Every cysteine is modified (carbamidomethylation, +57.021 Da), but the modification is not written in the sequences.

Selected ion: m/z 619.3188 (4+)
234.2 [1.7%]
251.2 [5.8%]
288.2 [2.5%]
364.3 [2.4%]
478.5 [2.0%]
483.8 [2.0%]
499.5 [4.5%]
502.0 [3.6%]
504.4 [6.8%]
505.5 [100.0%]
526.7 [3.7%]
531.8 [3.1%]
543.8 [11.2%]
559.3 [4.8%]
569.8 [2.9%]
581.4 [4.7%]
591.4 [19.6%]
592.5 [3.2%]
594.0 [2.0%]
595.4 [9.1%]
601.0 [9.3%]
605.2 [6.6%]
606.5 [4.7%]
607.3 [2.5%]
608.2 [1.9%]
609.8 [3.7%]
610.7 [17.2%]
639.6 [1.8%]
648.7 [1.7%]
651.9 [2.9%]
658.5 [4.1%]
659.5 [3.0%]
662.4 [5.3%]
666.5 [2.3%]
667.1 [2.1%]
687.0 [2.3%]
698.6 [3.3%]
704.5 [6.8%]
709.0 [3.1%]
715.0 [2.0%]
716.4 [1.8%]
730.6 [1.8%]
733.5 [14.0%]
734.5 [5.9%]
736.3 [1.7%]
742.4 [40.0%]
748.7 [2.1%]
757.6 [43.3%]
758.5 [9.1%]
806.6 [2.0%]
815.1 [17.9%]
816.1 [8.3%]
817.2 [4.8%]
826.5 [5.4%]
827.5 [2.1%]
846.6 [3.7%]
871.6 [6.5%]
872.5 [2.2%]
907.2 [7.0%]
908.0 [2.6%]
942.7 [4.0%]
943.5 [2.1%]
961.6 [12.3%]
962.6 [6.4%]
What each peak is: y7 (559.3), y12++ (595.4), y13++ +L (651.9), y14++ +N (709.0), y15++ +P (757.6), y15+++ (505.5), y16++ +D (815.1), y16+++ (543.8), y17++ +I (871.6), y18++ +A (907.2), y22+++ (742.4), b2 +LH (251.2), b3 +L (364.3), b5 +NL (591.4), b6 +A (662.4), b7 +A (733.5), b8 +I (846.6), b9 +D (961.6), b5 isotope (592.5), b7 isotope (734.5), b9 isotope (962.6)
Top hit: LHLNLAAIDPNLHCPHVGPSGGGK [firm, 99%]
Formula: C108H172N34O31S
Precursor mass error: -7.6 ppm
Backbone bonds with an ion: 11 of 23
Measured neutral mass: 2473.246 Da

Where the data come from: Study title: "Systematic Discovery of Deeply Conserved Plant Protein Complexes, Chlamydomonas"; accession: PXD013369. The sample derives from Chlamydomonas reinhardtii. Sample conditions: run type: fraction series; strain: UTEX 2337 (cell wall-less); material: whole cells; extract: nuclear extract (CelLytic PN kit); method: size exclusion fractionation (BioSep-SEC-s4000), Orbitrap Fusion; fraction: 34. Digestion of the proteins employed trypsin. Expect fragment mass errors of up to 0.5 m/z.